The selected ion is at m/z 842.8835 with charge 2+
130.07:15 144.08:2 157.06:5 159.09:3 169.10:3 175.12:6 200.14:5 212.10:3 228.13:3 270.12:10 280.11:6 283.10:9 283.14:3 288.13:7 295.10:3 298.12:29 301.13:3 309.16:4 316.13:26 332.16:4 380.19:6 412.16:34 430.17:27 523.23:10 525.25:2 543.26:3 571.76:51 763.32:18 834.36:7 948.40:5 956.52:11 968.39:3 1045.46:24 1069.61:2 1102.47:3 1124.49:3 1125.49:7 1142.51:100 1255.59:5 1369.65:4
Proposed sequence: EWNLPPNAPAC[Carbamidomethyl]MER (0.98)
PTMs: carbamidomethylation on C11 | Elemental formula: C72H109N21O22S2 | Precursor error: +1.6 ppm | Share of listed intensity explained: 84% | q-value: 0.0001 | Protein's organism: Homo sapiens | Precursor neutral mass: 1683.752 Da | Order not fixed by the main ion series: E1-W2, P9-E13
Peak labels: 175.12 (y1) | 763.32 (y6) | 834.36 (y7) | 948.40 (y8) | 1045.46 (y9) | 523.23 (y9^2+) | 1142.51 (y10) | 571.76 (y10^2+) | 1255.59 (y11) | 1369.65 (y12) | 316.13 (b2) | 430.17 (b3) | 543.26 (b4) | 1125.49 (y10-NH3) | 298.12 (b2-H2O) | 412.16 (b3-H2O) | 525.25 (b4-H2O) | 288.13 (a2) | 169.10 (int AP) | 200.14 (int NL-CO) | 212.10 (int PN) | 228.13 (int NL) | 283.14 (int PNA) | 301.13 (int WN) | 309.16 (int PPN) | 380.19 (int PPNA) | 159.09 (imm. W)

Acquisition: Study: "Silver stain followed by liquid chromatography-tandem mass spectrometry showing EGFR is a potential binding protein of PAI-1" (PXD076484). Sample organism: Homo sapiens. Experimental condition: strain: Panc-1; material: pancreatic ductal adenocarcinoma cells; treatment: pull-down with bait Flag-PAI-1; extract: anti-Flag immunoprecipitate. Cleaved with trypsin. Run on Q Exactive Plus, fragmented with HCD.